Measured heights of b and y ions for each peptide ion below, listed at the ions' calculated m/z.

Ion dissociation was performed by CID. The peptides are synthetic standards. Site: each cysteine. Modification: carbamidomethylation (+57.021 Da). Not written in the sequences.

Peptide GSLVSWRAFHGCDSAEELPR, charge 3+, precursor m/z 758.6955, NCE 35
258.145 8 b3
272.172 7 y2
357.213 4 b4
385.256 16 y3
393.716 4 b7++
401.209 7 y7++
429.235 6 b8++
444.245 8 b5
458.722 7 y8++
514.298 28 y4
571.299 39 b10++
599.809 23 b11++
630.325 19 b6
635.778 43 y11++
643.341 18 y5
679.825 16 b12++
709.312 14 y12++
714.378 24 y6
737.338 31 b13++
786.426 10 b7
801.410 48 y7
816.373 8 b15++
822.881 14 y14++
857.463 8 b8
880.894 3 b16++
915.921 39 y15++
959.437 100 y16++
1004.531 31 b9
1008.971 39 y17++
1050.484 5 b19++
1076.468 22 y9
1133.489 48 y10
1141.590 8 b10
1198.612 2 b11
1270.548 9 y11

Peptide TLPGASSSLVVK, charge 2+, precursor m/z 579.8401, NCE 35
215.139 2 b2
246.181 1 y2
312.192 1 b3
345.250 1 y3
360.219 1 y7++
369.213 1 b4
395.737 1 y8++
440.250 1 b5
458.334 1 y4
472.774 100 y10++
527.282 1 b6
529.316 1 y11++
545.366 1 y5
614.314 1 b7
632.398 1 y6
701.346 1 b8
719.430 1 y7
790.467 1 y8
814.430 1 b9
847.488 1 y9
913.499 1 b10
944.541 8 y10
1012.567 1 b11

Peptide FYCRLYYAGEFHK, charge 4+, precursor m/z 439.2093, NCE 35
144.418 1 y3+++
147.113 1 y1
187.432 1 y4+++
216.124 5 y3++
230.119 1 y6+++
280.645 1 y4++
284.172 9 y2
309.156 4 y5++
311.139 8 b2
314.139 2 b4++
338.828 1 y8+++
344.674 7 y6++
370.681 2 b5++
376.522 1 y9+++
426.206 7 y7++
428.556 8 y10+++
431.240 10 y3
452.213 2 b6++
471.170 2 b3
481.899 100 y11+++
507.738 6 y8++
533.744 6 b7++
536.254 63 y12+++
536.575 63 b12+++
560.283 4 y4
564.280 1 y9++
569.263 2 b8++
597.774 2 b9++
617.304 13 y5
627.271 1 b4
642.330 1 y10++
662.295 2 b10++
688.341 6 y6
722.346 1 y11++
735.829 1 b11++
740.355 2 b5
851.405 2 y7
903.418 1 b6
1014.468 1 y8
1066.481 1 b7
1137.519 1 b8
1194.540 1 b9

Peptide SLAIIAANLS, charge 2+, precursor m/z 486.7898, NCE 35
201.123 54 b2
219.134 100 y2
272.160 9 b3
333.177 34 y3
385.245 53 b4
404.214 13 y4
475.251 31 y5
498.329 6 b5
569.366 70 b6
588.335 4 y6
640.403 25 b7
701.419 8 y7
754.446 65 b8
772.456 8 y8
867.530 40 b9

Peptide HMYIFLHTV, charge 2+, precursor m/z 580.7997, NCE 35
219.134 3 y2
235.142 4 y4++
269.107 18 b2
273.131 1 b4++
308.676 1 y5++
356.193 4 y3
365.218 3 y6++
403.207 1 b6++
432.170 7 b3
469.277 2 y4
471.736 32 b7++
512.270 9 y8++
522.260 100 b8++
545.254 10 b4
616.345 3 y5
692.323 7 b5
729.429 5 y6
805.407 13 b6
892.493 35 y7
942.465 5 b7
1023.533 11 y8
1043.513 1 b8

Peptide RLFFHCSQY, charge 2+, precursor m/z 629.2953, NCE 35
182.081 1 y1
270.192 3 b2
310.140 6 y2
351.198 5 b5++
397.172 4 y3
417.261 25 b3
421.169 1 y6++
431.213 26 b6++
474.729 22 b7++
538.758 100 b8++
557.202 19 y4
564.329 38 b4
694.261 24 y5
701.388 76 b5
841.330 10 y6
861.419 32 b6
948.451 20 b7
988.398 4 y7
1076.509 1 b8
1101.482 1 y8

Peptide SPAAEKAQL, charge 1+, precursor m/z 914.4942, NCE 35
256.129 1 b3
327.166 6 b4
456.209 25 b5
459.293 16 y4
584.304 36 b6
588.335 9 y5
655.341 75 b7
659.372 26 y6
730.409 12 y7
783.400 100 b8
827.462 2 y8

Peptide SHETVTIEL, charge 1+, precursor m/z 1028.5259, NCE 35
354.141 3 b3
455.188 6 b4
475.276 1 y4
554.257 24 b5
574.345 1 y5
655.305 23 b6
675.392 2 y6
768.389 90 b7
804.435 2 y7
897.431 100 b8
941.494 1 y8

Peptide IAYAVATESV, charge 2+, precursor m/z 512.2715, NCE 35
185.128 6 b2
205.118 13 y2
334.161 24 y3
348.192 8 b3
419.229 32 b4
435.209 90 y4
506.246 17 y5
518.297 25 b5
589.334 100 b6
605.314 18 y6
676.351 8 y7
690.382 19 b7
819.425 18 b8
839.415 7 y8
906.457 24 b9
910.452 10 y9